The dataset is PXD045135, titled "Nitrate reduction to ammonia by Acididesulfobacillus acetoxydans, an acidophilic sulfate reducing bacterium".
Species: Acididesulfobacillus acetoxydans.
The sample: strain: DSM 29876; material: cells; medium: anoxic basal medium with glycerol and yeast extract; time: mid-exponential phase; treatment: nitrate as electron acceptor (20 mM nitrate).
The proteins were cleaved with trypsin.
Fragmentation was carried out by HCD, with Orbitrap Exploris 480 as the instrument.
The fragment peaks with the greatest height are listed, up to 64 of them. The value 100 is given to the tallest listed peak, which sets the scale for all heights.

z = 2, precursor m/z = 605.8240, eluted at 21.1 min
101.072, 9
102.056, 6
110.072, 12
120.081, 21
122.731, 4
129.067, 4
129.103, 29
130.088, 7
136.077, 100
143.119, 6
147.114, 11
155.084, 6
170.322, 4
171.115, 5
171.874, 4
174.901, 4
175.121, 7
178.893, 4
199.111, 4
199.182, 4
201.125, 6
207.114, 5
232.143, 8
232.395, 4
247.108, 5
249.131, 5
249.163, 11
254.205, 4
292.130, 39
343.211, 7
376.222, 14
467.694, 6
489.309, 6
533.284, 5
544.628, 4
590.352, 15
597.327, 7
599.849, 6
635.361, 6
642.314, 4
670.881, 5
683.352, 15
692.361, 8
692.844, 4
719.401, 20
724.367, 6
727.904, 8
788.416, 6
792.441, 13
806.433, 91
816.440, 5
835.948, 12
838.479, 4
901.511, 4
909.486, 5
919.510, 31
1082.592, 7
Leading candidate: GAYLSETLSAAK
Confidence in the match: high, 99%
Alternative assignments: -
Modified residues: none | Chemical formula: C53H87N13O19 | Monoisotopic mass: 1209.6241 Da | Bonds covered: 8 of 11 | From protein: NADH-quinone oxidoreductase (DEACI_0889, A0A8S0WHH3) | Location: 35-46 | Order not fixed by the main ion series: G1-A2, S9-A11
Explained peaks:
a2+ 101.072
E immonium 102.056
b2+ 129.067
y1-H2O+ 129.103
y1-NH3+ 130.088
Y immonium 136.077
y1+ 147.114
y2-NH3+ 201.125
b3+ 292.130
y4+ 376.222
y5+ 489.309
y10-NH3++ 533.284
y6+ 590.352
y7+ 719.401
y8-H2O+ 788.416
y8+ 806.433
y9-H2O+ 901.511
y9+ 919.510
y10+ 1082.592